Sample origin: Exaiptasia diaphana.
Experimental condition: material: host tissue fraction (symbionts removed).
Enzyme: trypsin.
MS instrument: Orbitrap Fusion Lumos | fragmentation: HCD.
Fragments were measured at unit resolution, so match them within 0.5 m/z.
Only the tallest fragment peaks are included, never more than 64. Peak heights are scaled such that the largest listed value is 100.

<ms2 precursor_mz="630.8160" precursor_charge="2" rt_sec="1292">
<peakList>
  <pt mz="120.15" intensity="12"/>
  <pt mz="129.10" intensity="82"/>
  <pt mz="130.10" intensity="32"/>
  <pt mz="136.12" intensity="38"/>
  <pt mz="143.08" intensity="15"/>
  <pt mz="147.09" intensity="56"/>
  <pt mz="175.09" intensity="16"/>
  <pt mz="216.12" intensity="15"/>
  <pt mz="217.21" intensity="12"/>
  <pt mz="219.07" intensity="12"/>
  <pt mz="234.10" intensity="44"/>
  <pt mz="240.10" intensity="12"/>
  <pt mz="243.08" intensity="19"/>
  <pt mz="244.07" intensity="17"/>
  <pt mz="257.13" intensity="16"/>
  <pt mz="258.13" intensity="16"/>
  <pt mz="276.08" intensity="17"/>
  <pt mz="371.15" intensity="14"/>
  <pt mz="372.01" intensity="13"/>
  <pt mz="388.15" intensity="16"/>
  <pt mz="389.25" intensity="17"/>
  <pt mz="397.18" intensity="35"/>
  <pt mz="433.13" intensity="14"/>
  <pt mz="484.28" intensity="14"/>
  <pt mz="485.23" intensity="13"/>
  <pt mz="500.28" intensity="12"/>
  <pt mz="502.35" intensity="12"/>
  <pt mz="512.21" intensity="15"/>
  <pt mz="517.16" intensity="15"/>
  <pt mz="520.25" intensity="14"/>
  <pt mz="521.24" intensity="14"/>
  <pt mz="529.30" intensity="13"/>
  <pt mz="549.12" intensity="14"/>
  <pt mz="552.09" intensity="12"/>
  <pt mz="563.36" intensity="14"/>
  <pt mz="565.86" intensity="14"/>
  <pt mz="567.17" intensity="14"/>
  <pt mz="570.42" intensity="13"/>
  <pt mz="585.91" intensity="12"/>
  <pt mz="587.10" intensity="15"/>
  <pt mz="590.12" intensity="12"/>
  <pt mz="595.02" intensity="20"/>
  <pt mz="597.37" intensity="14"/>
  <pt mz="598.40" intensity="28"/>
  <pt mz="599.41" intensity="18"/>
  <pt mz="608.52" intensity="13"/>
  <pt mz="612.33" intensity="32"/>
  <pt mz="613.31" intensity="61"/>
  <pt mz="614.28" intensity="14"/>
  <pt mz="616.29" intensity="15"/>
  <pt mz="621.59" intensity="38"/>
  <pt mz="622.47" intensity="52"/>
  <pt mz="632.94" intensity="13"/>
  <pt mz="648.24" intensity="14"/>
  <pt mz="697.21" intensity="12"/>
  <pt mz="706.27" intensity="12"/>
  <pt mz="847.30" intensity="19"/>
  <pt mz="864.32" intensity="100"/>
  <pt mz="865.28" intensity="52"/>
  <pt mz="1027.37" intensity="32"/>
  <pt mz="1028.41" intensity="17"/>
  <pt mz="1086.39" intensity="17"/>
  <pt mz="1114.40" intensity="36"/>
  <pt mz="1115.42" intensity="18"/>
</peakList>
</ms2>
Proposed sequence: RLYSQTDYSK (confidence 99%)
Modified residues: none; Elemental formula: C55H85N15O19; Matched intensity: 53%; Cleavages seen: 7 of 9; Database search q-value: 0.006; Protein's organism: Exaiptasia diaphana; Stretches of unproven order: R1-Y3
Identified fragments: 129.10 a1+, 136.12 imm. Y, 147.09 y1+, 216.12 y2-H2O+, 234.10 y2+, 371.15 y6++, 397.18 y3+, 433.13 b3+, 502.35 b4-H2O+, 512.21 y4+, 520.25 b4+, 613.31 y5+, 614.28 y5+ isotope, 621.59 parent-H2O++, 648.24 b5+, 847.30 b7-NH3+, 864.32 b7+, 865.28 b7+ isotope, 1027.37 b8+, 1028.41 b8+ isotope, 1086.39 y9-H2O+ or a9+, 1114.40 b9+, 1115.42 b9+ isotope